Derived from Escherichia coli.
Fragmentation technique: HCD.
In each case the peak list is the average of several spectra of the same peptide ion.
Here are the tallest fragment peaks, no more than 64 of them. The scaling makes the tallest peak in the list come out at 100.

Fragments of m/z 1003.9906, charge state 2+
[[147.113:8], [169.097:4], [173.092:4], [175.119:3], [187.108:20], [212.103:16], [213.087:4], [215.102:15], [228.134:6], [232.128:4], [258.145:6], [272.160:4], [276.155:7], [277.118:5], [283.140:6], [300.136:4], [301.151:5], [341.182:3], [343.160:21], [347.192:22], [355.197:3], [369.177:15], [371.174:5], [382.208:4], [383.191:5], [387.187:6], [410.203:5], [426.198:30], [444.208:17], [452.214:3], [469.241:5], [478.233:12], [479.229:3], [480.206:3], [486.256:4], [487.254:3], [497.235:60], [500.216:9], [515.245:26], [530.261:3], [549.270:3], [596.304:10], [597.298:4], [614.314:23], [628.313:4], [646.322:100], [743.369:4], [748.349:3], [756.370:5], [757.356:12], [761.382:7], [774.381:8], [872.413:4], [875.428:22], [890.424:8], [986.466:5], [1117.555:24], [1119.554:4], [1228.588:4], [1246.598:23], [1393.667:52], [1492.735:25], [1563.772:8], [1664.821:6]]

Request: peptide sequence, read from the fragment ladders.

Charge 2+ and m/z 1003.9906 put the neutral mass of the precursor at 2005.967 Da.

y ions, from the C-terminus, starting at water plus a proton (19.018):
y1 147.113: +128.095 = K
y2 276.155: +129.042 = E
y3 347.192: +71.037 = A
y4 478.233: +131.041 = M
y5 549.270: +71.037 = A
y6 646.322: +97.052 = P
y7 774.381: +128.059 = Q
y8 875.428: +101.047 = T
y10 1117.555: +242.127 = a gap that could be E + L/I, or K + N
y11 1246.598: +129.043 = E
y12 1393.667: +147.069 = F
y13 1492.735: +99.068 = V
y14 1563.772: +71.037 = A
y15 1664.821: +101.049 = T
Gap from the last y ion to MH+: 342.15 = unidentified residues

b series from the N-terminal end, starting value H+ (1.007):
b2 215.102: +214.095 = a gap that could be D + V
b3 343.160: +128.058 = Q
b4 444.208: +101.048 = T
b5 515.245: +71.037 = A
b6 614.314: +99.069 = V
b7 761.382: +147.068 = F
b8 890.424: +129.042 = E

Result: (214.095 Da)QTAVFE(242.127 Da)TQPAMAEK, incomplete where a mass is shown.

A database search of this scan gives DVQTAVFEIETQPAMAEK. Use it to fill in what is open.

- DV: calculated 214.095, observed 214.095
- IE: calculated 242.127, observed 242.127
Peptide mass: 2005.967 Da (calculated).

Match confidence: confident
Annotated peaks: {"y1": 147.11, "PA internal": 169.10, "TA internal": 173.09, "a2": 187.11, "b2": 215.10, "VQ internal": 228.13, "y2-H2O": 258.15, "TAV internal": 272.16, "y2": 276.16, "FE internal": 277.12, "QTA-H2O internal": 283.14, "PAM internal": 300.14, "QTA internal": 301.15, "b3": 343.16, "y3": 347.19, "PAMA internal": 371.17, "b4-H2O": 426.20, "b4": 444.21, "y4": 478.23, "y4 isotope": 479.23, "a5": 487.25, "b5-H2O": 497.24, "PAMAE internal": 500.22, "b5": 515.25, "y5": 549.27, "b6-H2O": 596.30, "b6-H2O isotope": 597.30, "b6": 614.31, "y6-H2O": 628.31, "y6": 646.32, "b7-H2O": 743.37, "y7-H2O": 756.37, "y7-NH3": 757.36, "b7": 761.38, "y7": 774.38, "b8-H2O": 872.41, "y8": 875.43, "b8": 890.42, "y10": 1117.56, "y11-H2O": 1228.59, "y11": 1246.60, "y12": 1393.67, "y13": 1492.74, "y14": 1563.77, "y15": 1664.82}